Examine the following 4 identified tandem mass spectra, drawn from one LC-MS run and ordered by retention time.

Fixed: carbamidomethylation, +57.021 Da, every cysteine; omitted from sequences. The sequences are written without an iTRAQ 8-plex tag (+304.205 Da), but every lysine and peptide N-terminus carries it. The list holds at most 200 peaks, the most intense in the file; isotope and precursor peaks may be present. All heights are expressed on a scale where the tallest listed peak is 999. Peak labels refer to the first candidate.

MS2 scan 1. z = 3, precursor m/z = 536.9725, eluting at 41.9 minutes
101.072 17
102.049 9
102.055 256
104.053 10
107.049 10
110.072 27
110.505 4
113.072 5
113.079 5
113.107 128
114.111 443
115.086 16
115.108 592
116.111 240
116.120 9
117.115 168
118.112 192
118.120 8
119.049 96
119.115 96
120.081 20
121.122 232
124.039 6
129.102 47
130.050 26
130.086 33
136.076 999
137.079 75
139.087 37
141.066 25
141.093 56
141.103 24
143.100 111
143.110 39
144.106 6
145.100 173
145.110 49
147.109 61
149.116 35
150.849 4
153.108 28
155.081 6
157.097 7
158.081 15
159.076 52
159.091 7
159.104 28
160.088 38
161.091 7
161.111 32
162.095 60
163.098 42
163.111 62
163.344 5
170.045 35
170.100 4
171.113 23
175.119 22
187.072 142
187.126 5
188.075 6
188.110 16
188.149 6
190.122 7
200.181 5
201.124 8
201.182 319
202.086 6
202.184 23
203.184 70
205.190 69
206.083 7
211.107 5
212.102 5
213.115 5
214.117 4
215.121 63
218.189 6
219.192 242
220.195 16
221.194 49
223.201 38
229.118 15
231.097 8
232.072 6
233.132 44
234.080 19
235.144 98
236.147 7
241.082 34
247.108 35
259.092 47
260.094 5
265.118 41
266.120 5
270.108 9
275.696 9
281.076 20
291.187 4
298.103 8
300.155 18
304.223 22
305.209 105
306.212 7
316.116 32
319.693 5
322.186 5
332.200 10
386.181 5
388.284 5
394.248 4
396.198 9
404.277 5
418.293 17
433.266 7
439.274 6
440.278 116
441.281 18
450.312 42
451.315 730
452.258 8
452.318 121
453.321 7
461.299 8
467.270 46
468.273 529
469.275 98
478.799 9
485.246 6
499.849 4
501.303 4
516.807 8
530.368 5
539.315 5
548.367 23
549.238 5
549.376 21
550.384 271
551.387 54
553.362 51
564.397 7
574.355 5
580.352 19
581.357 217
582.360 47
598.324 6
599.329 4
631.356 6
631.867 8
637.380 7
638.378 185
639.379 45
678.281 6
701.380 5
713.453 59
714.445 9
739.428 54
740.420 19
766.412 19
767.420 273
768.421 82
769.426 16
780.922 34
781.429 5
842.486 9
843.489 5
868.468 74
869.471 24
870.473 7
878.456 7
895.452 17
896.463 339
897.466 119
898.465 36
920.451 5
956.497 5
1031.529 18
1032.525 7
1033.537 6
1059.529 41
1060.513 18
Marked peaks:
* 451.315 = y_1 +K
* 550.384 = y_2 +V
* 275.696 = y_2++
* 713.453 = y_3 +Y
* 842.486 = y_4 +E
* 468.273 = b_1 +Y
* 581.357 = b_2 +L
* 638.378 = b_3 +G
* 767.420 = b_4 +E
* 896.463 = b_5 +E
* 1059.529 = b_6 +Y
* 878.456 = b_5-H2O
* 440.278 = a_1
* 553.362 = a_2
* 739.428 = a_4
* 868.468 = a_5
* 1031.529 = a_6
* 159.076 = int GE-CO
* 171.113 = int LG
* 187.072 = int GE
* 231.097 = int EE-CO
* 241.082 = int EE-H2O
* 259.092 = int EE
* 300.155 = int LGE
* 102.055 = imm E
* 136.076 = imm Y
* 305.209 = whole tag
* 113.107 = reporter
* 114.111 = reporter
* 115.108 = reporter
* 116.111 = reporter
* 116.120 = reporter
* 117.115 = reporter
* 118.112 = reporter
* 118.120 = reporter
* 119.115 = reporter
* 121.122 = reporter
* 137.079 = imm Y 13C
* 188.075 = int GE 13C
* 260.094 = int EE 13C
* 306.212 = whole tag 13C
* 441.281 = a_1 13C
* 452.318 = y_1 13C
* 453.321 = y_1 13C2
* 469.275 = b_1 13C
* 551.387 = y_2 13C
* 582.360 = b_2 13C
* 639.379 = b_3 13C
* 768.421 = b_4 13C
* 769.426 = b_4 13C2
* 843.489 = y_4 13C
* 869.471 = a_5 13C
* 870.473 = a_5 13C2
* 897.466 = b_5 13C
* 898.465 = b_5 13C2
* 1032.525 = a_6 13C
* 1033.537 = a_6 13C2
Proposed peptide: YLGEEYVK [confident, 99%]
Formula: C61[13C]14H117N15[15N]2O21 | Cleavages seen: 7 of 7 | Order not shown by the fragments: none

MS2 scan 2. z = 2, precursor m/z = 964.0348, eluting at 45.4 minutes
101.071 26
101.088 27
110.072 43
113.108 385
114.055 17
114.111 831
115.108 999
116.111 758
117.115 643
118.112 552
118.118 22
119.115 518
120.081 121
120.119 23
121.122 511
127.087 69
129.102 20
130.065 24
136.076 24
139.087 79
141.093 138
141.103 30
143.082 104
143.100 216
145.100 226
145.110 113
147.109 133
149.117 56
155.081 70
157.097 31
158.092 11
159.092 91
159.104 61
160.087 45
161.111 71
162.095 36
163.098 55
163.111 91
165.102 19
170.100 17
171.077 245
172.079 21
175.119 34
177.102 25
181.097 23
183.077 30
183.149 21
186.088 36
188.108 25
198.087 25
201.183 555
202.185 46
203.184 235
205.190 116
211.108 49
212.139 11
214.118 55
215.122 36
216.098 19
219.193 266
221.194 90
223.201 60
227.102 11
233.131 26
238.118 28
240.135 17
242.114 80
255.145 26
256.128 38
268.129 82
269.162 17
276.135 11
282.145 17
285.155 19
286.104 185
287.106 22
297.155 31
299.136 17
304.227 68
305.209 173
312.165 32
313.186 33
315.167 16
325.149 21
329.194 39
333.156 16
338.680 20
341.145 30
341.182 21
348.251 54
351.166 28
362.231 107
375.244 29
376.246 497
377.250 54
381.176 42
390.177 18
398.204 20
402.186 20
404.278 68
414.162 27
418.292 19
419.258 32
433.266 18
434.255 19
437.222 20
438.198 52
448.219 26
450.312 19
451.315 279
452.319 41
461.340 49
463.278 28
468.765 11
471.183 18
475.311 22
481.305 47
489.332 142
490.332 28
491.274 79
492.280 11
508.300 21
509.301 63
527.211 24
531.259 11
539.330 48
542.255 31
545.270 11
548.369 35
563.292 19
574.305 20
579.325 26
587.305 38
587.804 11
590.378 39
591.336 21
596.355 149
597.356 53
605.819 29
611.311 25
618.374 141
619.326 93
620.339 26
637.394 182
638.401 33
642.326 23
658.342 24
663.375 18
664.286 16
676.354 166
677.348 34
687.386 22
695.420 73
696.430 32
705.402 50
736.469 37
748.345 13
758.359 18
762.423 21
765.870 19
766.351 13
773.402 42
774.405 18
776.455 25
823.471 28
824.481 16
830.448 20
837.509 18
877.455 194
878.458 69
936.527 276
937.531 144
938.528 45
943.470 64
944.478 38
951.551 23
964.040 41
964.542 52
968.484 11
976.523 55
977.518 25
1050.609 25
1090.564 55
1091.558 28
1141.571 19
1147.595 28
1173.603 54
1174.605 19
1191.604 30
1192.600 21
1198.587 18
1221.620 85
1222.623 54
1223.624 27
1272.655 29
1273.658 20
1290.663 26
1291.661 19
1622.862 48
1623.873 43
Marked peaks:
* 451.315 = y_1 +K
* 637.394 = y_2 +W
* 736.469 = y_3 +V
* 837.509 = y_4 +T
* 951.551 = y_5 +N
* 1050.609 = y_6 +V
* 376.246 = b_1 +A
* 489.332 = b_2 +L
* 618.374 = b_3 +E
* 705.402 = b_4 +S
* 762.423 = b_5 +G
* 877.455 = b_6 +D
* 976.523 = b_7 +V
* 1090.564 = b_8 +N
* 1191.604 = b_9 +T
* 1290.663 = b_10 +V
* 687.386 = b_4-H2O
* 1173.603 = b_9-H2O
* 1272.655 = b_10-H2O
* 348.251 = a_1
* 461.340 = a_2
* 590.378 = a_3
* 964.040 = precursor++
* 297.155 = int VNT-H2O
* 315.167 = int VNT
* 159.092 = imm W
* 305.209 = whole tag
* 113.108 = reporter
* 114.111 = reporter
* 115.108 = reporter
* 116.111 = reporter
* 117.115 = reporter
* 118.112 = reporter
* 118.118 = reporter
* 119.115 = reporter
* 120.119 = reporter
* 121.122 = reporter
* 377.250 = b_1 13C
* 452.319 = y_1 13C
* 490.332 = b_2 13C
* 638.401 = y_2 13C
* 878.458 = b_6 13C
* 964.542 = precursor++ 13C
* 977.518 = b_7 13C
* 1091.558 = b_8 13C
* 1174.605 = b_9-H2O 13C
* 1192.600 = b_9 13C
* 1273.658 = b_10-H2O 13C
* 1291.661 = b_10 13C
Proposed peptide: ALESGDVNTVWK [confident, 99%]
Formula: C72[13C]14H139N21[15N]2O26 | Cleavages seen: 11 of 11 | Order not shown by the fragments: none

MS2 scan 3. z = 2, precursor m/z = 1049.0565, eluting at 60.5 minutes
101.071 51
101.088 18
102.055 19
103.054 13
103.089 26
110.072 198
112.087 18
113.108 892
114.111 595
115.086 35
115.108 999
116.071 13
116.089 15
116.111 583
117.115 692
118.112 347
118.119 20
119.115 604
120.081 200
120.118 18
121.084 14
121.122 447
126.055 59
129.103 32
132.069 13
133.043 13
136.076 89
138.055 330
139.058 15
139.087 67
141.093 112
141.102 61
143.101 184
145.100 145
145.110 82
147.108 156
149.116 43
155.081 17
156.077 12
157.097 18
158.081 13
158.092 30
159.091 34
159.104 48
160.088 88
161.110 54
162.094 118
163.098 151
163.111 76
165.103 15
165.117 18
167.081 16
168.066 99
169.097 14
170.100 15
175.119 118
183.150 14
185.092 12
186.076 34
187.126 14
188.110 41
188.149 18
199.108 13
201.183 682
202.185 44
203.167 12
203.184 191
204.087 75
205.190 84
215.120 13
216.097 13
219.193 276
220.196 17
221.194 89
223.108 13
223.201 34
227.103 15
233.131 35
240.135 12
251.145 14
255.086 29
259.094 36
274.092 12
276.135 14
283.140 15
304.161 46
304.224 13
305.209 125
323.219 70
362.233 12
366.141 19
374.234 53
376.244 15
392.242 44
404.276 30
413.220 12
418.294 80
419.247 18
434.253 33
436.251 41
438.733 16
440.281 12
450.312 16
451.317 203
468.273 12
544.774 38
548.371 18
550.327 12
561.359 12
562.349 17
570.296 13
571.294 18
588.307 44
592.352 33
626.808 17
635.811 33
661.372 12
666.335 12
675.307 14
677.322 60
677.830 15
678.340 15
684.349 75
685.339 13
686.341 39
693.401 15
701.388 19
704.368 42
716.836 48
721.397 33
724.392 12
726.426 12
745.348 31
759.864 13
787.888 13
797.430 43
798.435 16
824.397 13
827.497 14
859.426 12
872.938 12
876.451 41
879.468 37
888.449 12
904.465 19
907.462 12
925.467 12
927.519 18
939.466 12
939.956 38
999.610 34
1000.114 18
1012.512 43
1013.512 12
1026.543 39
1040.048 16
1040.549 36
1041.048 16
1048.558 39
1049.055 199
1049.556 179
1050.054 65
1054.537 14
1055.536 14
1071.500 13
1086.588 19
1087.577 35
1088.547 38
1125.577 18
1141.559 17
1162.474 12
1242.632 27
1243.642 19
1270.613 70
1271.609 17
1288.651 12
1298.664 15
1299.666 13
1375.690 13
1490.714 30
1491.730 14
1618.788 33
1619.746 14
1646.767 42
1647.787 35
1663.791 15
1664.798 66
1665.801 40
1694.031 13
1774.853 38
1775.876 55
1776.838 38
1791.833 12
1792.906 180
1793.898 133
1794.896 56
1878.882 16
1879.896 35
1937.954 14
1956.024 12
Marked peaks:
* 451.317 = y_1 +K
* 827.497 = y_4 +TFQ
* 436.251 = b_1 +M
* 592.352 = b_2 +R
* 721.397 = b_3 +E
* 907.462 = b_4 +W
* 1054.537 = b_5 +F
* 1141.559 = b_6 +S
* 571.294 = b_6++
* 1270.613 = b_7 +E
* 635.811 = b_7++
* 686.341 = b_8++ +T
* 759.864 = b_9++ +F
* 1646.767 = b_10 +Q
* 562.349 = y_2-NH3
* 1026.543 = y_6-NH3
* 704.368 = b_3-NH3
* 626.808 = b_7-H2O++
* 677.322 = b_8-H2O++
* 693.401 = a_3
* 1618.788 = a_10
* 1040.048 = precursor-H2O++
* 1040.549 = precursor-NH3++
* 1049.055 = precursor++
* 101.071 = imm Q
* 102.055 = imm E
* 112.087 = imm R-NH3
* 159.091 = imm W
* 305.209 = whole tag
* 113.108 = reporter
* 114.111 = reporter
* 115.108 = reporter
* 116.111 = reporter
* 117.115 = reporter
* 118.112 = reporter
* 118.119 = reporter
* 119.115 = reporter
* 120.118 = reporter
* 121.122 = reporter
* 677.830 = b_8-H2O++ 13C
* 1041.048 = precursor-NH3++ 13C
* 1049.556 = precursor++ 13C
* 1050.054 = precursor++ 13C2
* 1055.536 = b_5 13C
* 1271.609 = b_7 13C
Proposed peptide: MREWFSETFQK [fairly confident, 90%]
Formula: C82[13C]14H145N23[15N]2O25S | Cleavages seen: 10 of 10 | Order not shown by the fragments: none
Probable second peptide in the scan: NWRDPDQTDGLGLSYLSSHIANVER/3 at m/z 1049.86, with y_1 175.119, y_2 304.161, y_5 588.307, y_6 701.388, y_9 1012.512, y_12 1375.690

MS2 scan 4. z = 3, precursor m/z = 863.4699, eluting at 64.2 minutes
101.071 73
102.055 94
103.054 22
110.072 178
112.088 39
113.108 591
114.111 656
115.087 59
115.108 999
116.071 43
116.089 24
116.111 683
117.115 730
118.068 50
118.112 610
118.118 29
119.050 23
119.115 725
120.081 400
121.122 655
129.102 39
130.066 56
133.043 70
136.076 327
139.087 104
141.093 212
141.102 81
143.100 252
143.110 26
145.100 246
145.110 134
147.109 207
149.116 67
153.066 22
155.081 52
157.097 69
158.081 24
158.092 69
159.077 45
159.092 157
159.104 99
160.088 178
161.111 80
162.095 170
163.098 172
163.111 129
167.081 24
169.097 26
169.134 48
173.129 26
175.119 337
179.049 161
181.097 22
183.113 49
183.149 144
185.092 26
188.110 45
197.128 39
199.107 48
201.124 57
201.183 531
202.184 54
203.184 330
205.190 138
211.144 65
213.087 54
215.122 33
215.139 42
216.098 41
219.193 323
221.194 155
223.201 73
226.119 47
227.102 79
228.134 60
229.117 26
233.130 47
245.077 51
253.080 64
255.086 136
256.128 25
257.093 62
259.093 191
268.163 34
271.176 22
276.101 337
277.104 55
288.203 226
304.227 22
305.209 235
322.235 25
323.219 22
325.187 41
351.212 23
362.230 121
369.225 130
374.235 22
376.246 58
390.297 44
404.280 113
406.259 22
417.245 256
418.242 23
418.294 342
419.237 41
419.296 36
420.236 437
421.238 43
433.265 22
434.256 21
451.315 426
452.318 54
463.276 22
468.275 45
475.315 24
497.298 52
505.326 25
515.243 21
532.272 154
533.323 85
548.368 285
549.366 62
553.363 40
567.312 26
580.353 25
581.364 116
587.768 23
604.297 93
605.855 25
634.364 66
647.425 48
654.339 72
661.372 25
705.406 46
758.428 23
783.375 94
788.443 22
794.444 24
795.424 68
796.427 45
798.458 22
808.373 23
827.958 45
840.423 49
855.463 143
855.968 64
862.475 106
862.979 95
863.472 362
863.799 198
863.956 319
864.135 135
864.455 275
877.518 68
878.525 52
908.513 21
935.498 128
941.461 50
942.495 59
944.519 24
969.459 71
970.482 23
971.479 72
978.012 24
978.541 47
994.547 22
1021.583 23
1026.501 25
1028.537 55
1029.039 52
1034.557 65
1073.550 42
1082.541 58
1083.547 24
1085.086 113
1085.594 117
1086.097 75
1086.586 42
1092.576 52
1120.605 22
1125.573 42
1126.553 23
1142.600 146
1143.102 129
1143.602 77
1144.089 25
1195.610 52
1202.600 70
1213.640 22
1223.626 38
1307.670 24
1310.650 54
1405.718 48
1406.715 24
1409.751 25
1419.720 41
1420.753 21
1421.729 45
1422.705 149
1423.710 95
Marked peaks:
* 175.119 = y_1 +R
* 369.225 = y_3 +PP
* 463.276 = y_7++
* 605.855 = y_10++ +TAL
* 942.495 = y_16++
* 978.012 = y_17++ +A
* 1028.537 = y_18++ +T
* 1085.086 = y_19++ +L
* 420.236 = b_1 +D
* 533.323 = b_2 +L
* 634.364 = b_3 +T
* 705.406 = b_4 +A
* 935.498 = b_6 +TE
* 1034.557 = b_7 +V
* 158.092 = y_1-NH3
* 351.212 = y_3-H2O
* 794.444 = y_6-H2O
* 795.424 = y_6-NH3
* 908.513 = y_7-NH3
* 1021.583 = y_8-NH3
* 661.372 = y_11-H2O++
* 1409.751 = y_12-NH3
* 788.443 = b_5-H2O
* 505.326 = a_2
* 863.472 = precursor+++
* 101.071 = imm Q
* 102.055 = imm E
* 112.088 = imm R-NH3
* 159.092 = imm W
* 305.209 = whole tag
* 113.108 = reporter
* 114.111 = reporter
* 115.108 = reporter
* 116.111 = reporter
* 117.115 = reporter
* 118.112 = reporter
* 118.118 = reporter
* 119.115 = reporter
* 121.122 = reporter
* 421.238 = b_1 13C
* 796.427 = y_6-NH3 13C
* 1029.039 = y_18++ 13C
* 1085.594 = y_19++ 13C
* 1086.097 = y_19++ 13C2
Proposed peptide: DLTATEVQSETALLTWRPPR [fairly confident, 90%]
Formula: C107[13C]7H186N31[15N]O36 | Cleavages seen: 10 of 19 | Order not shown by the fragments: T5-E6, Q8-E10, T11-L13, L14-R17

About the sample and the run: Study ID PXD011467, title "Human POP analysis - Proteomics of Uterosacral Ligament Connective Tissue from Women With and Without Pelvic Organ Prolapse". Sampled organism(s): Homo sapiens. Digest: trypsin. The instrument in this experiment was Q Exactive.